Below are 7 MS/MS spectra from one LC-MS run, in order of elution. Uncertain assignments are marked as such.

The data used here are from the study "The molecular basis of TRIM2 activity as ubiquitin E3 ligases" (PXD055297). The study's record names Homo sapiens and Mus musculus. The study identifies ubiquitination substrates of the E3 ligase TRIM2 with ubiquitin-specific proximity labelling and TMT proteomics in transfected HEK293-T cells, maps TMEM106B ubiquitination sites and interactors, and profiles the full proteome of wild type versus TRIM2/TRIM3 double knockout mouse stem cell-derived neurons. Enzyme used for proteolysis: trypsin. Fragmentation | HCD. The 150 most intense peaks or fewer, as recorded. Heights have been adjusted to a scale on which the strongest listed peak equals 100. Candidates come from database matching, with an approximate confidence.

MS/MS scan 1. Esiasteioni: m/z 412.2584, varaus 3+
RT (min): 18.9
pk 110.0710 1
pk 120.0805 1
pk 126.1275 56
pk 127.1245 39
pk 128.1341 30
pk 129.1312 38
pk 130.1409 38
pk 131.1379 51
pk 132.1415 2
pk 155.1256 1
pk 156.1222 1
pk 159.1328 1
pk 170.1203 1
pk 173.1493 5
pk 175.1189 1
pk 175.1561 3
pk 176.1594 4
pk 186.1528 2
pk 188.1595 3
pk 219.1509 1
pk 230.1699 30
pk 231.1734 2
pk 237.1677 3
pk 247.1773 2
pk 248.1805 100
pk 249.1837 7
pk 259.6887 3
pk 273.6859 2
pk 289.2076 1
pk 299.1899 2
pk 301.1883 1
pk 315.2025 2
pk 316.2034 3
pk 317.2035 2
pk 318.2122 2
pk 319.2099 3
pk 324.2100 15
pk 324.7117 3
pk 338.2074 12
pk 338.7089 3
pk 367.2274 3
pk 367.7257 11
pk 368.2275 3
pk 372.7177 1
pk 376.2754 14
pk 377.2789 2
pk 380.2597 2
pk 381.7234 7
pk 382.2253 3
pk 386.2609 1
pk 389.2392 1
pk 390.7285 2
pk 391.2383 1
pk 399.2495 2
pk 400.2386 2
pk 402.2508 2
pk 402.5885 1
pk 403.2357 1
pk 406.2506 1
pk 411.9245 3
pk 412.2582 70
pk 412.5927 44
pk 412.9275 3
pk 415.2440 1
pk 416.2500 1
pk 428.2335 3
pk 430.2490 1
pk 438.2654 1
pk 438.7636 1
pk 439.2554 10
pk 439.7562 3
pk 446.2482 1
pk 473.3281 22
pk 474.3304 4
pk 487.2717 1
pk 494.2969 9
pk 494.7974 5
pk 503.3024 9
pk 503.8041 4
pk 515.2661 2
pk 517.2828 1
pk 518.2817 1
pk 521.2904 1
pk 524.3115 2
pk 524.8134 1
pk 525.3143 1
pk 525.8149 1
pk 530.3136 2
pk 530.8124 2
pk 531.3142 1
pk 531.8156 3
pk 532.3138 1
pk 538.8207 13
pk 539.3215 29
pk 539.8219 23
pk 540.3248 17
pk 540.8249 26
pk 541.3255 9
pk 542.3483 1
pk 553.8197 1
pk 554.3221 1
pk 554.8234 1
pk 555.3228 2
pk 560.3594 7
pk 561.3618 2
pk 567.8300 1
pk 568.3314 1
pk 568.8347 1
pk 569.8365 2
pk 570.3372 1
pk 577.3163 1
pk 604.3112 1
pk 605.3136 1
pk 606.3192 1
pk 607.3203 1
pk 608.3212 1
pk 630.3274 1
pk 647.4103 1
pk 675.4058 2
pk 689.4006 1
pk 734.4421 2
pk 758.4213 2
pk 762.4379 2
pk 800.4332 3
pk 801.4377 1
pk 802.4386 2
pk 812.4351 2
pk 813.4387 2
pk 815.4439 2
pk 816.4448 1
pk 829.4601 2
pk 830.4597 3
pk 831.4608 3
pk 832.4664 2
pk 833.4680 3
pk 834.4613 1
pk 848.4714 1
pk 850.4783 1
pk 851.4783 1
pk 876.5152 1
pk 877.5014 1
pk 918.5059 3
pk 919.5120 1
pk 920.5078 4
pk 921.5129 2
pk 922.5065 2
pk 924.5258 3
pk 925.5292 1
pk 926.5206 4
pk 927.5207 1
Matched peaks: none made
Peptide call: no reliable match

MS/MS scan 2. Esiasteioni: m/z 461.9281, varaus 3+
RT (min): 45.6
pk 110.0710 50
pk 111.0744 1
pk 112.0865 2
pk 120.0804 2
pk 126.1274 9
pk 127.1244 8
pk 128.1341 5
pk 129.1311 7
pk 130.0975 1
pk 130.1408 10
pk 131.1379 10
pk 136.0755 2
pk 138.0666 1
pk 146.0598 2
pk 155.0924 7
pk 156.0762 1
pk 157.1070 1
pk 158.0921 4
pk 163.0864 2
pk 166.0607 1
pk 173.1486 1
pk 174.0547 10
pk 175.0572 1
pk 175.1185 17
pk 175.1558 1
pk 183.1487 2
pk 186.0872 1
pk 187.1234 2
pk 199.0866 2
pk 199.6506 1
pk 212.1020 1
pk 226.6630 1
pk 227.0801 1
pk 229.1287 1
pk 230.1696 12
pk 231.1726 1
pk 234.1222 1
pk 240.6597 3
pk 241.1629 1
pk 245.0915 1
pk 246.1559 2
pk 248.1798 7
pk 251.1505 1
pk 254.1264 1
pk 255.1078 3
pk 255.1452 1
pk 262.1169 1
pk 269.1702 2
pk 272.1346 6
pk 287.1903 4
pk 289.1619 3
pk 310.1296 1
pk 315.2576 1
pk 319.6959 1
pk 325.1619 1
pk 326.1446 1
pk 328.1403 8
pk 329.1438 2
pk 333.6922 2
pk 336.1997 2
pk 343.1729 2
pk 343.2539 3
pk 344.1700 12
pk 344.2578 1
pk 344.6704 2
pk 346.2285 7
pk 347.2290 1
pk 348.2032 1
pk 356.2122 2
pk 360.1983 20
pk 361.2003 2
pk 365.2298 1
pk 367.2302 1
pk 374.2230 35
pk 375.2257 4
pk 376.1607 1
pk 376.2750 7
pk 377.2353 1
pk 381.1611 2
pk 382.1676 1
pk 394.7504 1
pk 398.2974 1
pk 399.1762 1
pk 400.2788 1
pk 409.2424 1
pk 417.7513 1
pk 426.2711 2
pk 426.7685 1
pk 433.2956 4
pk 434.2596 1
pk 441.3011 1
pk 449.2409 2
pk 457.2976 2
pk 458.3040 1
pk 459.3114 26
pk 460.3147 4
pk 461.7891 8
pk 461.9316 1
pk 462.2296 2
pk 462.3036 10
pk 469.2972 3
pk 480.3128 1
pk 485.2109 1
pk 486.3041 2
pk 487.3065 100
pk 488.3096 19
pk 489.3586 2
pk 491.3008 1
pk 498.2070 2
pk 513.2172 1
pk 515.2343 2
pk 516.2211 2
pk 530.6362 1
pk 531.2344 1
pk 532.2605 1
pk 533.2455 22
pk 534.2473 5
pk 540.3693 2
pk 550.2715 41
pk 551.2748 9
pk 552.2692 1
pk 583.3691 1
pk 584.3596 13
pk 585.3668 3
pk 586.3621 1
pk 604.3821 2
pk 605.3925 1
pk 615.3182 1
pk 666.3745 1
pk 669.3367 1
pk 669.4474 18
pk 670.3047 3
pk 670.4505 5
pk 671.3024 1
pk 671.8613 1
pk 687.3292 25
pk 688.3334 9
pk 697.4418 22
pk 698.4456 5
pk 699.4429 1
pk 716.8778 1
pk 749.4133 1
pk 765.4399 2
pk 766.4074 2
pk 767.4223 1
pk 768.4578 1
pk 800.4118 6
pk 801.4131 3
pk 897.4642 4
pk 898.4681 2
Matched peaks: 110.07: Imm-H | 111.07: Imm-H+i | 112.09: Imm-R-NH3 | 126.13: tag reporter | 127.12: tag reporter | 128.13: tag reporter | 129.13: tag reporter | 130.14: tag reporter | 131.14: tag reporter | 157.11: y1-H2O | 158.09: y1-NH3 | 175.12: y1 | 186.09: AN internal | 230.17: cleaved tag | 231.17: cleaved tag+i | 234.12: W[Trp->Kynurenin]A-CO internal | 251.15: LH internal | 262.12: W[Trp->Kynurenin]A internal | 272.13: y2-NH3 | 287.19: b1 | 289.16: y2 | 328.14: HW[Trp->Kynurenin] internal | 329.14: HW[Trp->Kynurenin] internal+i | 343.17: y3-NH3 | 344.17: y5²⁺ | 344.67: y5²⁺+i | 346.23: a2 | 347.23: a2+i | 348.20: PLH internal | 356.21: b2-H2O | 360.20: y3 | 361.20: y3+i | 374.22: b2 | 375.23: b2+i | 376.16: W[Trp->Kynurenin]AN internal | 399.18: HW[Trp->Kynurenin]A internal | 417.75: b6²⁺ | 449.24: y7²⁺ | 459.31: a3 | 460.31: a3+i | 469.30: b3-H2O | 487.31: b3 | 488.31: b3+i | 513.22: HW[Trp->Kynurenin]AN internal | 532.26: y4-H2O | 533.25: y4-NH3 | 534.25: y4-NH3+i | 550.27: y4 | 551.27: y4+i | 584.36: b4 | 585.37: b4+i | 669.45: a5 | 670.30: y5-NH3 | 670.45: a5+i | 671.30: y5-NH3+i | 687.33: y5 | 688.33: y5+i | 697.44: b5 | 698.45: b5+i | 699.44: b5+2i | 800.41: y6 | 801.41: y6+i | 897.46: y7 | 898.47: y7+i
Peptide call: [TMT6plex]-GSLPLHW[Trp->Kynurenin]ANR
Chance of being right: 90%
Matched intensity: 79%
Bonds covered: 9 of 9
From protein: Nucleolar protein 14 (Nop14, Q8R3N1)
Protein positions: 665-674
Order not shown by the fragments: none

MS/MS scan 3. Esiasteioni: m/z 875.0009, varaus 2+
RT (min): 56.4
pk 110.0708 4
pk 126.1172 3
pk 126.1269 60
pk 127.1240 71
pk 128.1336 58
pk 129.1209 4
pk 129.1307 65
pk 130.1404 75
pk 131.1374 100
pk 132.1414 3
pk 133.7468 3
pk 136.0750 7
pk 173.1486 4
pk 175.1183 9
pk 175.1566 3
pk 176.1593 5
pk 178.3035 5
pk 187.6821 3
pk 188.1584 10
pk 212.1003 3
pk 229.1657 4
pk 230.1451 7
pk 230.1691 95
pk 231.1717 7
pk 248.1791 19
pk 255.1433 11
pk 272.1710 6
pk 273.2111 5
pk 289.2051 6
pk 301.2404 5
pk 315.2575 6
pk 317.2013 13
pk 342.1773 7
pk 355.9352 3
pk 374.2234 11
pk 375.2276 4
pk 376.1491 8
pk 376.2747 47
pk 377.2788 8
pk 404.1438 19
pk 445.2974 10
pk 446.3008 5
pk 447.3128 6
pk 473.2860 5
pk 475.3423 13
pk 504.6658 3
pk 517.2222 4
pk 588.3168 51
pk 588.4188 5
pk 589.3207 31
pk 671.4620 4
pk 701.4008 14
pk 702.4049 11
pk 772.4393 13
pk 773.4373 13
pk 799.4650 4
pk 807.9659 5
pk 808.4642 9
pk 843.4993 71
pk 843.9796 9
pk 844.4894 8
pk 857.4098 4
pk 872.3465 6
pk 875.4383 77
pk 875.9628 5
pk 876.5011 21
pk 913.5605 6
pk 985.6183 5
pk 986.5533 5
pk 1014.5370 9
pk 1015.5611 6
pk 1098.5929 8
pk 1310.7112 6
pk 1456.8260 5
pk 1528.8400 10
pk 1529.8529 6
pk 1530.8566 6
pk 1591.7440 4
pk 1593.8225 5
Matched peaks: 126.12: tag reporter | 126.13: tag reporter | 127.12: tag reporter | 128.13: tag reporter | 129.13: tag reporter | 130.14: tag reporter | 131.14: tag reporter | 132.14: tag reporter+i | 230.17: cleaved tag | 231.17: cleaved tag+i | 289.21: a1 | 317.20: b1 | 374.22: b2 | 375.23: b2+i | 376.27: y1 | 377.28: y1+i | 445.30: a3 | 446.30: a3+i | 473.29: b3 | 475.34: y2 | 588.32: b4 | 589.32: b4+i | 671.46: y4-CH4SO | 701.40: b5 | 702.40: b5+i | 772.44: b6 | 773.44: b6+i | 913.56: y7-CH4SO | 1014.54: b9
Peptide call: [TMT6plex]-SGVDIAAGNM[Oxidation]LVK[TMT6plex]
Chance of being right: 99%
Matched intensity: 64%
Bonds covered: 9 of 12
Order not shown by the fragments: A7-N9, M10-L11

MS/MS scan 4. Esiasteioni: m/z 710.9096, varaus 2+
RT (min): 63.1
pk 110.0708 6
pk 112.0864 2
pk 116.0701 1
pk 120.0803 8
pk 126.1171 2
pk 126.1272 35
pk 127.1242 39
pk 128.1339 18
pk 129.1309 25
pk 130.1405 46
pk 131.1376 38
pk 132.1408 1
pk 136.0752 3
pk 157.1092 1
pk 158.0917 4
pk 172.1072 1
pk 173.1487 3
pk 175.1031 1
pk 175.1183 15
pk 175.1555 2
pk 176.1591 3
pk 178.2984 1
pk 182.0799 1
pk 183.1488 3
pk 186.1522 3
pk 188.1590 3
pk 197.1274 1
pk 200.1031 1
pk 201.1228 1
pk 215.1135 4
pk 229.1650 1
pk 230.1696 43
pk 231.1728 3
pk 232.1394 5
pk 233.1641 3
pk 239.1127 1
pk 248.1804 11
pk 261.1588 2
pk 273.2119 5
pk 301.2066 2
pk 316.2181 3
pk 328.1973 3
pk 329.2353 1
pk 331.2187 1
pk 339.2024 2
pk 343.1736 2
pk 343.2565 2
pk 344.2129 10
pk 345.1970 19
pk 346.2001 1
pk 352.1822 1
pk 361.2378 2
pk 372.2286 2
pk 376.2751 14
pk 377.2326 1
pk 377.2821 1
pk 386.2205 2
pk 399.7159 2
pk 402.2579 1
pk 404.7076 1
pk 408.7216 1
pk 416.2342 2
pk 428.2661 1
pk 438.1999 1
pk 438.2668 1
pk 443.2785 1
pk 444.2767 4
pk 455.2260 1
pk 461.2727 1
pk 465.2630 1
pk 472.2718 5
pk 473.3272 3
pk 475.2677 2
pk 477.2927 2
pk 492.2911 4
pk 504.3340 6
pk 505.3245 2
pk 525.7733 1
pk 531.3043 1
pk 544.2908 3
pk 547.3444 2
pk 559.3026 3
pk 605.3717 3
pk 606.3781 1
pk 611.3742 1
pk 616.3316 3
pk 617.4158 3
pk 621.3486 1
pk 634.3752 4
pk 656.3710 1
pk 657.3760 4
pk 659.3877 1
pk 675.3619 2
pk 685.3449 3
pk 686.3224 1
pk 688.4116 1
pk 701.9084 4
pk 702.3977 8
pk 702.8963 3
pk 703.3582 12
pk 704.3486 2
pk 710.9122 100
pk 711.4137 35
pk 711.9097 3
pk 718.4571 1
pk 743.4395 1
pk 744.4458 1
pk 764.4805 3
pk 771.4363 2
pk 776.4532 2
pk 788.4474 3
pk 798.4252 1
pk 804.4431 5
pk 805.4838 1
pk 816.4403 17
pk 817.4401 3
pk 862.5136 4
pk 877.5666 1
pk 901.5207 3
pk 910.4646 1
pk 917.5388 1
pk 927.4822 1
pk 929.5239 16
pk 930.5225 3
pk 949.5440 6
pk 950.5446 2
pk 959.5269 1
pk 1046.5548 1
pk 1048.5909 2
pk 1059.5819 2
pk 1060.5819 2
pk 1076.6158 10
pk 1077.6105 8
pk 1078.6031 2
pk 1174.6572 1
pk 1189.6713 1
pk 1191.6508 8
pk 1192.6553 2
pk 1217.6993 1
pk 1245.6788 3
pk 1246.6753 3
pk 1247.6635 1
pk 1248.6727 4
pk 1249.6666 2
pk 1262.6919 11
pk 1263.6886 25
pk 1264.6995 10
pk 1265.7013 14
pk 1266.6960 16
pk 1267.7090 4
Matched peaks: 112.09: Imm-R-NH3 | 120.08: Imm-F | 126.12: tag reporter | 126.13: tag reporter | 127.12: tag reporter | 128.13: tag reporter | 129.13: tag reporter | 130.14: tag reporter | 131.14: tag reporter | 132.14: tag reporter+i | 157.11: y1-H2O | 158.09: y1-NH3 | 175.12: y1 | 215.11: y2-NH3 | 230.17: cleaved tag | 231.17: cleaved tag+i | 232.14: y2 | 316.22: a1 | 328.20: y3-NH3 | 344.21: b1 | 444.28: a2 | 461.27: SLLF internal | 472.27: b2 | 475.27: y9²⁺ | 492.29: y4 | 531.30: a3 | 559.30: b3 | 605.37: y5 | 606.38: y5+i | 616.33: b4 | 675.36: a5 | 685.34: b5-H2O | 686.32: b5-NH3 | 701.91: parent-H2O²⁺ | 702.40: parent-NH3²⁺ | 702.90: parent-NH3²⁺+i | 703.36: b5 | 710.91: parent²⁺ | 711.41: parent²⁺+i | 711.91: parent²⁺+2i | 718.46: y6 | 788.45: a6 | 798.43: b6-H2O | 805.48: y7 | 816.44: b6 | 817.44: b6+i | 862.51: y8 | 929.52: b7 | 930.52: b7+i | 949.54: y9 | 950.54: y9+i | 1060.58: y10-NH3 | 1189.67: b9
Peptide call: [TMT6plex]-NQSGSLLFIGR
Chance of being right: 99%
Matched intensity: 64%
Bonds covered: 9 of 10
From protein: Serpin H1 (Serpinh1, P19324)
Protein positions: 394-404
Order not shown by the fragments: F8-I9

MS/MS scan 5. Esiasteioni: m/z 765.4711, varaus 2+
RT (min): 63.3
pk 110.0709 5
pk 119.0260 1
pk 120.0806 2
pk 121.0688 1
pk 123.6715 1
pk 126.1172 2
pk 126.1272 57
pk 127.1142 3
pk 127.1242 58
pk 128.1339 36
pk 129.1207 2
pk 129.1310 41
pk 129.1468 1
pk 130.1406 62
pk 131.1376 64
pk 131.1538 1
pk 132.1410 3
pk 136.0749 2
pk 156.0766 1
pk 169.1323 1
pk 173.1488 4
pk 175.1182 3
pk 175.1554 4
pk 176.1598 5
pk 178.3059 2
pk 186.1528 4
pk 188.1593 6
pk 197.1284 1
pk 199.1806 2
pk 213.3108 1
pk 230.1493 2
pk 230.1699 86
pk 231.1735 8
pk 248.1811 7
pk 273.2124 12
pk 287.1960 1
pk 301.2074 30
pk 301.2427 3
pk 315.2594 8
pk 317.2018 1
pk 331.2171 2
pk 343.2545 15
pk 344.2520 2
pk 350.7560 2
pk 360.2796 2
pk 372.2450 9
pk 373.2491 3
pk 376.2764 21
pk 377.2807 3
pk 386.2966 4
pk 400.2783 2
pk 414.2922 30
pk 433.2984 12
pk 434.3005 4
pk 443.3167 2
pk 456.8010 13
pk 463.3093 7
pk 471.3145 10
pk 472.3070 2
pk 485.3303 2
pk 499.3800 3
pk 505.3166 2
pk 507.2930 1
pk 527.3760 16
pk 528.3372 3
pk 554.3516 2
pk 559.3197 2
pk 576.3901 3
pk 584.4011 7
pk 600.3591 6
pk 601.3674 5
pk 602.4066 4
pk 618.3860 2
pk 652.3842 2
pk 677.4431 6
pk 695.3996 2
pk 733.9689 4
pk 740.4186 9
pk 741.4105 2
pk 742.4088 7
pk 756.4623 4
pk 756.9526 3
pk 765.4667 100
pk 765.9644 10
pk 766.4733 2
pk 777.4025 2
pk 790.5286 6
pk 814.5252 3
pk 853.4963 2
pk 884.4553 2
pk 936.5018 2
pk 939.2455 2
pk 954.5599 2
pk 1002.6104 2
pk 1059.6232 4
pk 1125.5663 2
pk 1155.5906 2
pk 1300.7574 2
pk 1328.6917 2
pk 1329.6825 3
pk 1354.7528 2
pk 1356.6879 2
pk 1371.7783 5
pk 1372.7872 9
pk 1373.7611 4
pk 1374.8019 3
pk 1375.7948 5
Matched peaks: 126.12: tag reporter | 126.13: tag reporter | 127.12: tag reporter | 128.13: tag reporter | 129.13: tag reporter | 130.14: tag reporter | 131.14: tag reporter | 132.14: tag reporter+i | 230.17: cleaved tag | 231.17: cleaved tag+i | 315.26: a1 | 343.25: b1 | 376.28: y1 | 377.28: y1+i | 443.32: a2 | 463.31: y2 | 471.31: b2 | 528.34: b3 | 576.39: y3 | 677.44: y4 | 740.42: b5 | 756.46: parent-H2O²⁺ | 756.95: parent-NH3²⁺ | 765.47: parent²⁺ | 765.96: parent²⁺+i | 790.53: y5 | 853.50: b6 | 954.56: b7 | 1002.61: y7 | 1059.62: y8
Peptide call: [TMT6plex]-LQGPDITLSK[TMT6plex]
Chance of being right: 99%
Matched intensity: 66%
Bonds covered: 8 of 9
Order not shown by the fragments: P4-D5

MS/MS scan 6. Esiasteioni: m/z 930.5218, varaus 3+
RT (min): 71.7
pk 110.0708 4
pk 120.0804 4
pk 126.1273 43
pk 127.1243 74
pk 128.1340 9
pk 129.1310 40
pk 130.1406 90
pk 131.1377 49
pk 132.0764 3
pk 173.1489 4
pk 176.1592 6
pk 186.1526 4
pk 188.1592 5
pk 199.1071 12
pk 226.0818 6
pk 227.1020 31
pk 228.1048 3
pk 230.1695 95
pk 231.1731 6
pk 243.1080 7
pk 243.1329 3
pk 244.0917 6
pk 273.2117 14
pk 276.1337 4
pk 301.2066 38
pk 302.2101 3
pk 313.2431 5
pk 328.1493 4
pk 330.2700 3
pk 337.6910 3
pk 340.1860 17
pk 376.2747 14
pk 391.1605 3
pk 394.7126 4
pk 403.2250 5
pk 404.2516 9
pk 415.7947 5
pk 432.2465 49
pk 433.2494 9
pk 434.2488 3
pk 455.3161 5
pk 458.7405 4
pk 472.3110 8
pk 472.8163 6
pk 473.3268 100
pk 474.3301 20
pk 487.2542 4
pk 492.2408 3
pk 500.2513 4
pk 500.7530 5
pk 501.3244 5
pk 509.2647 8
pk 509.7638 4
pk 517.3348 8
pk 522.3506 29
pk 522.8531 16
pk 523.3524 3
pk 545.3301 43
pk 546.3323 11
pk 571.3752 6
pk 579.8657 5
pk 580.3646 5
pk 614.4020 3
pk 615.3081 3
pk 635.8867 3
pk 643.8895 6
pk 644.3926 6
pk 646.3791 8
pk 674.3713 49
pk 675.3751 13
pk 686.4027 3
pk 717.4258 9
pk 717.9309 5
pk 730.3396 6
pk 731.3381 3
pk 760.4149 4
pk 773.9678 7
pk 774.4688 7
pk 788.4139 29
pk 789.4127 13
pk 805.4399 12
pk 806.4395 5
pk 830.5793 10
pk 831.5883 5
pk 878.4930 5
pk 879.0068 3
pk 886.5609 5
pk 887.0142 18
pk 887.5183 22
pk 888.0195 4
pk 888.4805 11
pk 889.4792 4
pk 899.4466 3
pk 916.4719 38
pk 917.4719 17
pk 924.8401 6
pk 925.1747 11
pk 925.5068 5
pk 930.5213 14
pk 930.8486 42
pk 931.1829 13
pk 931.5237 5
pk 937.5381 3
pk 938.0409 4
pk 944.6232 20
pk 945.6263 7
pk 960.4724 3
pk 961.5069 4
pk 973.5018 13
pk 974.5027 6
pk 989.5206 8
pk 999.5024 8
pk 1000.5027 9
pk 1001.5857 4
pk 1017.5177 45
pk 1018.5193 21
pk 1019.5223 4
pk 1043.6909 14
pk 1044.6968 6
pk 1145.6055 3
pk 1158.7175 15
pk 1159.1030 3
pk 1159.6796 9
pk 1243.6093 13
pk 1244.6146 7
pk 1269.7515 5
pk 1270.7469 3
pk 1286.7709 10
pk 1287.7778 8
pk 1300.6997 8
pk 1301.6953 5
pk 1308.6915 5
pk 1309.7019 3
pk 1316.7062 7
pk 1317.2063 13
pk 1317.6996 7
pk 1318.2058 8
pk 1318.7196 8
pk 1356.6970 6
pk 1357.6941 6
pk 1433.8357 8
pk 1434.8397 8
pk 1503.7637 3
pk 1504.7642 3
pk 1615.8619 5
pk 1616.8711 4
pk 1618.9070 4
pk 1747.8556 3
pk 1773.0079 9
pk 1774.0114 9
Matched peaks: 120.08: Imm-F | 126.13: tag reporter | 127.12: tag reporter | 128.13: tag reporter | 129.13: tag reporter | 130.14: tag reporter | 131.14: tag reporter | 199.11: TP internal | 226.08: EN-H2O internal | 227.10: PE internal | 228.10: PE internal+i | 230.17: cleaved tag | 231.17: cleaved tag+i | 243.11: NQ internal | 243.13: LE internal | 244.09: EN internal | 273.21: a1 | 276.13: FQ internal | 301.21: b1 | 302.21: b1+i | 328.15: TPE internal | 340.19: PEL internal | 376.27: y1 | 391.16: FQD internal | 404.25: a2 | 415.79: y3²⁺ | 432.25: b2 | 433.25: b2+i | 434.25: b2+2i | 455.32: y2-H2O | 473.33: y2 | 474.33: y2+i | 487.25: PELF internal | 517.33: a3 | 522.35: y5²⁺ | 522.85: y5²⁺+i | 523.35: y5²⁺+2i | 545.33: b3 | 546.33: b3+i | 571.38: VNK[TMT6plex] internal | 579.87: y6²⁺ | 580.36: y6²⁺+i | 615.31: PELFQ internal | 643.89: y7²⁺ | 644.39: y7²⁺+i | 646.38: a4 | 674.37: b4 | 675.38: b4+i | 686.40: DVNK[TMT6plex] internal | 717.43: y8²⁺ | 717.93: y8²⁺+i | 730.34: PELFQD internal | 731.34: PELFQD internal+i | 760.41: a5 | 773.97: y9²⁺ | 774.47: y9²⁺+i | 788.41: b5 | 789.41: b5+i | 830.58: y3 | 831.59: y3+i | 878.49: y11-NH3²⁺ | 887.01: y11²⁺ | 887.52: y11²⁺+i | 888.02: y11²⁺+2i | 888.48: a6 | 889.48: a6+i | 899.45: b6-NH3 | 916.47: b6 | 917.47: b6+i | 924.84: parent-NH3³⁺ | 925.17: parent-NH3³⁺+i | 925.51: parent-NH3³⁺+2i | 930.52: parent³⁺ | 930.85: parent³⁺+i | 931.18: parent³⁺+2i | 931.52: parent³⁺+3i | 937.54: y12²⁺ | 938.04: y12²⁺+i | 944.62: y4 | 945.63: y4+i | 989.52: a7 | 999.50: b7-H2O | 1000.50: b7-NH3 | 1017.52: b7 | 1018.52: b7+i | 1019.52: b7+2i | 1043.69: y5 | 1044.70: y5+i | 1158.72: y6 | 1159.10: b16²⁺ | 1243.61: b9 | 1244.61: b9+i | 1269.75: y7-NH3 | 1270.75: y7-NH3+i | 1286.77: y7 | 1287.78: y7+i | 1356.70: b10 | 1357.69: b10+i | 1433.84: y8 | 1434.84: y8+i | 1503.76: b11 | 1504.76: b11+i | 1773.01: y11 | 1774.01: y11+i
Peptide call: [TMT6plex]-AMLENQTPELFQDVNK[TMT6plex]PK[TMT6plex]
Chance of being right: 99%
Matched intensity: 87%
Bonds covered: 16 of 17
From protein: Fatty acid synthase (Fasn, P19096)
Protein positions: 1971-1988
Order not shown by the fragments: P8-E9

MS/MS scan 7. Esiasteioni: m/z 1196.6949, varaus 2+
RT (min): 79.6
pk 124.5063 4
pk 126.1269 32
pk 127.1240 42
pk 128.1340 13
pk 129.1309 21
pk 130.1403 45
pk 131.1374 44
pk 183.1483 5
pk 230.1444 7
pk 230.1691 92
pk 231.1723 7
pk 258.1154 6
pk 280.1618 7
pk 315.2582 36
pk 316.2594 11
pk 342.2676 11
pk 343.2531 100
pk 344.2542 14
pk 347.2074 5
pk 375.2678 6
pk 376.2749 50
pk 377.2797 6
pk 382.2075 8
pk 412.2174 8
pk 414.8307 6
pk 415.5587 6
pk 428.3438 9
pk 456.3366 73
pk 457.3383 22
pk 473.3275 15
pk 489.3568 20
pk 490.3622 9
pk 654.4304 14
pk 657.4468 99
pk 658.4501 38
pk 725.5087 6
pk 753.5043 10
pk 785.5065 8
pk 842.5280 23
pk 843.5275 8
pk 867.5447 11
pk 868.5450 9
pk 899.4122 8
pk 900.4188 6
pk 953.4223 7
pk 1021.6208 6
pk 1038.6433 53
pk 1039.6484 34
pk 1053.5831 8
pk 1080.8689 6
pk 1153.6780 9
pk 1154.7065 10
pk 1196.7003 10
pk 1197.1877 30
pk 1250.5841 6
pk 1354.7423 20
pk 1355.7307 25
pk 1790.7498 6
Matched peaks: 126.13: tag reporter | 127.12: tag reporter | 128.13: tag reporter | 129.13: tag reporter | 130.14: tag reporter | 131.14: tag reporter | 230.17: cleaved tag | 231.17: cleaved tag+i | 315.26: a1 | 316.26: a1+i | 343.25: b1 | 344.25: b1+i | 376.27: y1 | 377.28: y1+i | 382.21: PVGQ internal | 412.22: PTVN internal | 428.34: a2 | 456.34: b2 | 457.34: b2+i | 489.36: y2 | 490.36: y2+i | 654.43: b4 | 657.45: y4 | 658.45: y4+i | 725.51: a5 | 753.50: b5 | 785.51: y5 | 842.53: y6 | 843.53: y6+i | 867.54: b6 | 868.55: b6+i | 1021.62: y8-NH3 | 1038.64: y8 | 1039.65: y8+i | 1153.68: y9 | 1354.74: b11
Peptide call: [TMT6plex]-ILPTVNGESVDPVGQPALK[TMT6plex]
Chance of being right: 99%
Matched intensity: 83%
Bonds covered: 12 of 18
From protein: Activator of 90 kDa heat shock protein ATPase homolog 1 (Ahsa1, Q8BK64)
Protein positions: 164-182
Order not shown by the fragments: P3-T4, G7-V10, P12-V13, P16-A17